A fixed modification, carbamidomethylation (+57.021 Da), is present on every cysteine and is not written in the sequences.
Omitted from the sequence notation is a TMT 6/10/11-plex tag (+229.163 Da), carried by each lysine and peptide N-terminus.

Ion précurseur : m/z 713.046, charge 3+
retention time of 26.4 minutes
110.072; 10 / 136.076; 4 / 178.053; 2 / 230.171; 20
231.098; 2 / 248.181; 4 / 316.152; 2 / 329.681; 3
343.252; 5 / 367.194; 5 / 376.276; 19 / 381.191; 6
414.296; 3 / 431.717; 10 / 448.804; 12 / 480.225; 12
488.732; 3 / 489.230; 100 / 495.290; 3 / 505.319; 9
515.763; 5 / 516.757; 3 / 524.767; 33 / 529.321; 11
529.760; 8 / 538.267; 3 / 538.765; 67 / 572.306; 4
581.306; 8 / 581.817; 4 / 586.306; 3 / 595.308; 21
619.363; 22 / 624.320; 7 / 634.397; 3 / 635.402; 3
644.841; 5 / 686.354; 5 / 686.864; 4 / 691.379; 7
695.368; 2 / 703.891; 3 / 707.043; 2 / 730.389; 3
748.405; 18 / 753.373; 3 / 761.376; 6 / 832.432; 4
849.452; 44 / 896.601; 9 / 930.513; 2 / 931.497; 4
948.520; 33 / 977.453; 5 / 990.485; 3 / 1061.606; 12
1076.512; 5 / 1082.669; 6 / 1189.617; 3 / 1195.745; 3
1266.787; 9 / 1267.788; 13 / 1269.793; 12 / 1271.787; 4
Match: YGSSHTDVIVTENEK (prob. 99%)
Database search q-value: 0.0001
Source protein: Delta-1-pyrroline-5-carboxylate synthase (Aldh18a1, A0A8I6AAN3)
Taxon: Rattus norvegicus
Precursor neutral mass: 2136.116 Da
Residues the ladder does not order: Y1-S4
Fragment assignments:
110.072; 10 <imm H> / 136.076; 4 <imm Y> / 178.053; 2 <n/a> / 230.171; 20 <cleaved tag>
231.098; 2 <internal TE> / 248.181; 4 <n/a> / 316.152; 2 <internal TDV> / 329.681; 3 <n/a>
343.252; 5 <n/a> / 367.194; 5 <n/a> / 376.276; 19 <y1> / 381.191; 6 <b5++>
414.296; 3 <n/a> / 431.717; 10 <b6++> / 448.804; 12 <n/a> / 480.225; 12 <b7-H2O++>
488.732; 3 <n/a> / 489.230; 100 <b7++> / 495.290; 3 <n/a> / 505.319; 9 <y2>
515.763; 5 <n/a> / 516.757; 3 <n/a> / 524.767; 33 <n/a> / 529.321; 11 <n/a>
529.760; 8 <b8-H2O++> / 538.267; 3 <n/a> / 538.765; 67 <b8++> / 572.306; 4 <n/a>
581.306; 8 <n/a> / 581.817; 4 <n/a> / 586.306; 3 <b9-H2O++> / 595.308; 21 <b9++>
619.363; 22 <y3> / 624.320; 7 <b4> / 634.397; 3 <n/a> / 635.402; 3 <n/a>
644.841; 5 <b10++> / 686.354; 5 <b11-H2O++> / 686.864; 4 <n/a> / 691.379; 7 <n/a>
695.368; 2 <b11++> / 703.891; 3 <n/a> / 707.043; 2 <prec-H2O+++> / 730.389; 3 <y4-H2O>
748.405; 18 <y4> / 753.373; 3 <n/a> / 761.376; 6 <b5> / 832.432; 4 <y5-NH3>
849.452; 44 <y5> / 896.601; 9 <n/a> / 930.513; 2 <y6-H2O> / 931.497; 4 <y6-NH3>
948.520; 33 <y6> / 977.453; 5 <b7> / 990.485; 3 <n/a> / 1061.606; 12 <y7>
1076.512; 5 <b8> / 1082.669; 6 <n/a> / 1189.617; 3 <b9> / 1195.745; 3 <n/a>
1266.787; 9 <n/a> / 1267.788; 13 <n/a> / 1269.793; 12 <n/a> / 1271.787; 4 <n/a>

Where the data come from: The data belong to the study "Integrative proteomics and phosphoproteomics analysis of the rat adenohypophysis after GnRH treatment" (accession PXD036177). Taxonomy: Rattus norvegicus. Recorded for this sample: material: adenohypophysis; multiplexed conditions: negative control and GnRH (gonadorelin) treated. Proteolytic enzyme: trypsin. Spectra from Q Exactive HF, fragmentation method HCD.